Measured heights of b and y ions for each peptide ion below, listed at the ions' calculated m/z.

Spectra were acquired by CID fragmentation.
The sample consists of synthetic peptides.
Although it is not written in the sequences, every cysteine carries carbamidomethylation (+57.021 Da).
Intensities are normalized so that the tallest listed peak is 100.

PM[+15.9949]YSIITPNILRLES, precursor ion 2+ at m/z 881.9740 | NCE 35
408.159 21 b3
471.274 3 y8^2
495.191 13 b4
504.278 10 y4
521.798 3 y9^2
578.340 3 y10^2
608.275 33 b5
617.362 21 y5
634.882 7 y11^2
678.398 7 y12^2
708.389 13 b12^2
721.359 57 b6
730.446 15 y6
759.930 8 y13^2
764.931 21 b13^2
822.407 21 b7
829.453 72 b14^2
833.448 8 y14^2
844.489 11 y7
941.541 97 y8
1033.502 5 b9
1042.589 100 y9
1146.586 5 b10
1155.673 89 y10
1259.670 5 b11
1268.757 18 y11
1355.789 21 y12
1518.853 20 y13

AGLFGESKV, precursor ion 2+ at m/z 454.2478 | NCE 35
129.066 1 b2
242.150 29 b3
246.181 7 y2
333.213 16 y3
389.218 49 b4
390.219 65 y7^2
395.708 58 b8^2
418.729 9 y8^2
446.240 47 b5
462.256 7 y4
519.277 100 y5
575.282 28 b6
662.314 16 b7
666.346 73 y6
779.430 6 y7
790.409 81 b8
836.451 6 y8

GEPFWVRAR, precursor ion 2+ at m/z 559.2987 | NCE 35
175.119 1 y1
246.156 1 y2
344.206 1 y5^2
431.193 1 b4
436.724 2 b7^2
466.267 100 y7^2
501.326 2 y4
530.788 2 y8^2
687.405 2 y5
872.441 1 b7
943.478 3 b8

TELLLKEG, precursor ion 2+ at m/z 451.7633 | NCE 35
205.082 10 y2
231.098 68 b2
333.177 23 y3
336.718 4 y6^2
344.182 39 b3
349.726 2 b6^2
414.247 21 b7^2
446.261 8 y4
457.266 7 b4
559.345 42 y5
570.350 25 b5
672.429 100 y6
698.445 19 b6
827.487 3 b7

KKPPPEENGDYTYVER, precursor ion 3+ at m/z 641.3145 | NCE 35
226.155 2 b4^2
257.197 6 b2
283.650 3 y4^2
304.162 2 y2
339.203 1 b6^2
354.250 2 b3
403.230 10 y3
451.303 1 b4
460.745 4 b8^2
473.219 1 y7^2
489.256 3 b9^2
501.730 2 y8^2
546.770 15 b10^2
558.751 5 y9^2
566.293 20 y4
623.273 34 y10^2
628.301 17 b11^2
667.341 24 y5
677.398 3 b6
678.825 7 b12^2
736.320 6 y12^2
760.357 5 b13^2
784.847 6 y13^2
806.441 4 b7
830.404 23 y6
833.373 100 y14^2
874.412 3 b15^2
897.421 16 y15^2
920.484 1 b8
945.431 5 y7
1002.453 7 y8
1092.532 1 b10
1116.496 2 y9

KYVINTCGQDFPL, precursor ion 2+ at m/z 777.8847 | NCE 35
229.155 24 y2
376.223 7 y3
391.234 6 b3
440.223 2 b7^2
491.250 2 y4
504.318 13 b4
532.763 2 b9^2
590.277 9 b10^2
618.361 6 b5
619.309 5 y5
663.811 16 b11^2
676.330 8 y6
712.337 38 b12^2
719.409 9 b6
836.361 6 y7
879.439 6 b7
936.461 4 b8
937.408 8 y8
1051.451 11 y9
1064.519 8 b9
1164.535 10 y10
1179.546 12 b10
1263.604 2 y11
1326.615 100 b11

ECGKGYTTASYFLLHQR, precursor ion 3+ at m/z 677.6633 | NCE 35
220.622 2 y3^2
277.164 3 y4^2
290.081 2 b2
303.178 14 y2
333.706 4 y5^2
348.145 1 b6^2
398.668 2 b7^2
407.240 8 y6^2
440.236 41 y3
475.197 3 b4
484.711 2 b9^2
488.772 5 y7^2
528.227 2 b10^2
532.218 10 b5
553.320 36 y4
567.806 5 y9^2
609.758 3 b11^2
618.330 6 y10^2
666.405 100 y5
668.854 27 y11^2
683.293 5 b12^2
695.282 4 b6
739.835 3 b13^2
750.386 9 y12^2
778.896 27 y13^2
796.329 4 b7
813.473 25 y6
842.944 5 y14^2
864.906 16 b15^2
871.455 31 y15^2
897.377 2 b8
928.935 4 b16^2
951.470 5 y16^2
968.414 4 b9
976.536 6 y7
1055.446 2 b10
1063.568 5 y8
1134.605 1 y9
1218.510 2 b11
1365.578 2 b12